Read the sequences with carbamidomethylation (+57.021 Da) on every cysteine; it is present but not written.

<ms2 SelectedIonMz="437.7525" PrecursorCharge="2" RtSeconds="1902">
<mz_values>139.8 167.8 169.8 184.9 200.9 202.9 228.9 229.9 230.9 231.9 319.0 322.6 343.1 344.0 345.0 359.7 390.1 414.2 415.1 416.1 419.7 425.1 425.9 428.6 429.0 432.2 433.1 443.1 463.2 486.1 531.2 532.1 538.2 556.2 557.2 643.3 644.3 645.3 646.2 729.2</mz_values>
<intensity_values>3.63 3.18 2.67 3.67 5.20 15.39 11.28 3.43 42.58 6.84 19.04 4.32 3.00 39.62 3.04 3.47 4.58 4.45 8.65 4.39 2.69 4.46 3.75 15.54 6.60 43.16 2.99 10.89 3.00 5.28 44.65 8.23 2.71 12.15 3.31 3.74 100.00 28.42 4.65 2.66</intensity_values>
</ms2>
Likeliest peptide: TELVLSGR (very strong, 99%)
Molecular formula: C37H67N11O13; Bond coverage: 5 of 7; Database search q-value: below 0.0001
Identified fragments: {"202.9": "a2", "230.9": "b2", "319.0": "y3", "322.6": "y6^2", "344.0": "b3", "414.2": "y4-H2O", "415.1": "y4-NH3 or a4", "425.1": "b4-H2O", "428.6": "precursor-H2O^2", "432.2": "y4", "433.1": "y4 iso1", "443.1": "b4", "531.2": "y5", "532.1": "y5 iso1", "538.2": "b5-H2O", "556.2": "b5", "557.2": "b5 iso1", "643.3": "b6", "644.3": "y6", "645.3": "y6 iso1"}

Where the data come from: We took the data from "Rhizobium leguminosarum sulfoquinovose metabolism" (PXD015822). The specimen is from Rhizobium cf. leguminosarum. Conditions of this sample: material: whole cell lysate; treatment: sulfoquinovose. Digestion was done with trypsin. The instrument in this experiment was LTQ Orbitrap Elite; ions were fragmented by CID. Fragment m/z values are accurate only to about 0.5.